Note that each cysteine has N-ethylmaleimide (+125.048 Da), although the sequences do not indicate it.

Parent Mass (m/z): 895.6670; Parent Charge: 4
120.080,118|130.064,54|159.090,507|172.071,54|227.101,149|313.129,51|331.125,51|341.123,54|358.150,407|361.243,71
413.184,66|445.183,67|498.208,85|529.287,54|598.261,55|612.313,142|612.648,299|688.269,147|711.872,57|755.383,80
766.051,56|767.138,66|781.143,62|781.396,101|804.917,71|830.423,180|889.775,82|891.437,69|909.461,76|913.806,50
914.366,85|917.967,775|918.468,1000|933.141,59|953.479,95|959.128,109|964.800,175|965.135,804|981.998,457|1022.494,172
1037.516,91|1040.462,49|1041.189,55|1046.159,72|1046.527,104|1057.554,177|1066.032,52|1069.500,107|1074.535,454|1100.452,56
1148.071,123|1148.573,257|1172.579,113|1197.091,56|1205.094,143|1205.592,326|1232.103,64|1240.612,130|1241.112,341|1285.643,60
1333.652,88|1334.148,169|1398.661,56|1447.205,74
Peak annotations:
y3: 361.243
y10: 1057.554
y10++: 529.287
y11: 1172.579
y13++: 711.872
y14++: 755.383
y15++: 804.917
y17++: 917.967
y17+++: 612.313
y18++: 953.479
y19++: 981.998
y21++: 1074.535
y22++: 1148.071
y23++: 1205.094
y24++: 1240.612
y25++: 1333.652
y27+++: 964.800
b2: 172.071
b3: 358.150
b4: 445.183
b7: 688.269
b9: 914.366
b10: 1100.452
y17-NH3++: 909.461
y20-NH3++: 1037.516
y21-NH3++: 1066.032
y24-NH3++: 1232.103
b3-NH3: 341.123
b5-H2O: 498.208
PE internal: 227.101
SAGD internal: 331.125
PEW internal: 413.184
PEWAN internal: 598.261
F immonium: 120.080
W immonium: 159.090
y17+++ isotope: 612.648
y17++ isotope: 918.468
y22++ isotope: 1148.573
y23++ isotope: 1205.592
y24++ isotope: 1241.112
y25++ isotope: 1334.148
Peptide call: NGWSAGDPEWANFGQGAPEVSHIDGSSPRPDTIK (confident, 99%)
Elemental formula: C156H227N45O53
Calculated monoisotopic mass: 3578.6451 Da
Share of listed intensity explained: 75%
Bonds covered: 18 of 33
Residues whose order the peaks leave open: N1-G2, A5-D7, P8-E9, G14-Q15, P18-E19, H22-I23, G25-D31, T32-K34

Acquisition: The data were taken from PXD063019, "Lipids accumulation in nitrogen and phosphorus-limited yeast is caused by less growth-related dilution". The study's record names Yarrowia lipolytica and Rhodotorula toruloides. Sample details: strain: IFO0880; material: cells; method: label-free data-dependent acquisition, Orbitrap Fusion Lumos. The protease used was trypsin. Which fragmentation method? HCD.